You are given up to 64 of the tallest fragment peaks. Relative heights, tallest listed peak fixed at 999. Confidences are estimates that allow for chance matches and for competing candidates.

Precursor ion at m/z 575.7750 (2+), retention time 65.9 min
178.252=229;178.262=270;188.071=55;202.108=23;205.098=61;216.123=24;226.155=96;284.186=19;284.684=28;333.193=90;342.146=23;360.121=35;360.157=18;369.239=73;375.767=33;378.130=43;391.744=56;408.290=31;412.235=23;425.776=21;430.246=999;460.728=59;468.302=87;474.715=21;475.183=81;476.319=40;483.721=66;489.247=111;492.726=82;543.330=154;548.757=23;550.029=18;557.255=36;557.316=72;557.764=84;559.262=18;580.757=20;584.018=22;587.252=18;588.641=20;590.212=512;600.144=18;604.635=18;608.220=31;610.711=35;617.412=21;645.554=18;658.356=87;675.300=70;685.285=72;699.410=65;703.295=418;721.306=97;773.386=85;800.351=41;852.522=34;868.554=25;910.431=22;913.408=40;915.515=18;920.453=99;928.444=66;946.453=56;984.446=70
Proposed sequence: ETFDDLPKW [99%]
Calculated mass: 1149.5342 Da; Precursor mass error: +1.0 ppm; Source protein: Ras-related protein Rab-12 (RAB12, Q6IQ22); Residues: 128-136; Measured neutral mass: 1149.535 Da; Stretches of unproven order: E1-T2
Peaks accounted for: 430.246 -> y3, 590.212 -> b5-H2O, 703.295 -> b6-H2O, 543.330 -> y4, 920.453 -> y7, 721.306 -> b6, 226.155 -> int PK, 333.193 -> y2, 658.356 -> y5, 773.386 -> y6, 475.183 -> b4-H2O, 928.444 -> b8-H2O, 205.098 -> y1, 460.728 -> y7^2, 946.453 -> b8, 378.130 -> int FDD, 800.351 -> b7-H2O, 608.220 -> b5, 412.235 -> y3-H2O, 360.157 -> b3-H2O

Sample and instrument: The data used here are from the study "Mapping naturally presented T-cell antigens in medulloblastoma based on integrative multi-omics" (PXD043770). The sample comes from Homo sapiens. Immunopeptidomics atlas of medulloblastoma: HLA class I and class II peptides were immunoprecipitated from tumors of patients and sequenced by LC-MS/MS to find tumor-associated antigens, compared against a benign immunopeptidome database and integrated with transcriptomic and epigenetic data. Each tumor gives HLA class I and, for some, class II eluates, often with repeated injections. Recorded for this sample: material: brain tumor tissue; clinical group: medulloblastoma; extract: HLA class I immunoprecipitation (W6/32). The workflow contained no protease digestion step. Instrument = Orbitrap Fusion Lumos; fragmentation = CID.